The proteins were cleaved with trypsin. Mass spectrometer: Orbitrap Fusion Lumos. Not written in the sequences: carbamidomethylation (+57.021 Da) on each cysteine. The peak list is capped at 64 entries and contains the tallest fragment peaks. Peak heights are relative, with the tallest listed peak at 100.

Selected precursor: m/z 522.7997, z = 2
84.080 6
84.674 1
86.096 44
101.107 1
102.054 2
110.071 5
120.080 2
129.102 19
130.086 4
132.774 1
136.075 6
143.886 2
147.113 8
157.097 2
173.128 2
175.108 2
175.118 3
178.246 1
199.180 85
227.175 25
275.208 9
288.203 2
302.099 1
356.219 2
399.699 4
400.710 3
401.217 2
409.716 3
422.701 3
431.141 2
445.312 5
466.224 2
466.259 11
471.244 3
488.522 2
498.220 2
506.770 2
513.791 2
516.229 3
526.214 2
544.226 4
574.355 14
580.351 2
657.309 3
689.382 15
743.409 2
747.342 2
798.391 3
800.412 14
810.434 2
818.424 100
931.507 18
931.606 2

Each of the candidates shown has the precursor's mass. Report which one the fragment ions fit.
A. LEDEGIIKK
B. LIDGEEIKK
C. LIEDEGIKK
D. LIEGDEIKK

Candidate C. The counts of b and y ions that match are 6 for A, 8 for B, 13 for C and 10 for D.

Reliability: very high, 99%
Marked peaks: 84.08 is imm. K-NH3 | 86.10 is imm. L/I | 101.11 is imm. K | 102.05 is imm. E | 129.10 is y1-H2O | 130.09 is y1-NH3 | 147.11 is y1 | 199.18 is a2 | 227.18 is b2 | 275.21 is y2 | 302.10 is int(DEG) | 356.22 is b3 | 400.71 is y7-H2O^2+ | 409.72 is y7^2+ | 431.14 is int(EDEG) | 445.31 is y4 | 466.26 is y8^2+ | 471.24 is b4 | 513.79 is precursor-H2O^2+ | 574.36 is y5 | 657.31 is b6 | 689.38 is y6 | 800.41 is y7-H2O | 818.42 is y7 | 931.51 is y8